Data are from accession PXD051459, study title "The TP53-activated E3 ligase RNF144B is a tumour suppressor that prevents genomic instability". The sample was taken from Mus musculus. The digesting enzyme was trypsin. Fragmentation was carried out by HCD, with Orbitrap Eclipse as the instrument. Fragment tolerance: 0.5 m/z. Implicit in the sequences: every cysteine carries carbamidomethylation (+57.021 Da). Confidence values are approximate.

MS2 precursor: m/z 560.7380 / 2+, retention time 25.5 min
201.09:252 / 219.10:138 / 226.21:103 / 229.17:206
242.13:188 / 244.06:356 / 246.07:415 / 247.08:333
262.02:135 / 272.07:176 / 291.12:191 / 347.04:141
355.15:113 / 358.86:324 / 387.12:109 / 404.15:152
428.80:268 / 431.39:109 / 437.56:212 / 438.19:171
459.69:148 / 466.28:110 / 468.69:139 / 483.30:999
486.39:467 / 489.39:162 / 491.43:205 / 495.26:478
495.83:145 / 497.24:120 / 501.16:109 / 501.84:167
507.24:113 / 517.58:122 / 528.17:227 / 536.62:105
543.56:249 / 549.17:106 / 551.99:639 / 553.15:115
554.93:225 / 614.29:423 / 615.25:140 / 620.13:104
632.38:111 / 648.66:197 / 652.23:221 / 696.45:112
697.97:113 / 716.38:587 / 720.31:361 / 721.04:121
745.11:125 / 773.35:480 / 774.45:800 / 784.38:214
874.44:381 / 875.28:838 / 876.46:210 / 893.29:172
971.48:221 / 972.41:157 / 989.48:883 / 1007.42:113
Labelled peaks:
272.07 → y2 +PR
483.30 → y4 +PN
242.13 → y4++
614.29 → y5 +M
774.45 → y6 +C
875.28 → y7 +T
438.19 → y7++
989.48 → y8 +N
495.26 → y8++
246.07 → b2 +MN
347.04 → b3 +T
507.24 → b4 +C
466.28 → y4-NH3
620.13 → b5-H2O
551.99 → precursor-H2O++
615.25 → y5 isotope
876.46 → y7 isotope
Top hit: MNTCMPNPR - 0.99
Mods: only the fixed ones
Formula: C43H73N15O14S3
Calculated monoisotopic mass: 1119.4624 Da
Error: -0.8 ppm
Source protein: Condensin-2 complex subunit H2 (Ncaph2, Q8BSP2)
Species: Mus musculus
Observed mass: 1119.461 Da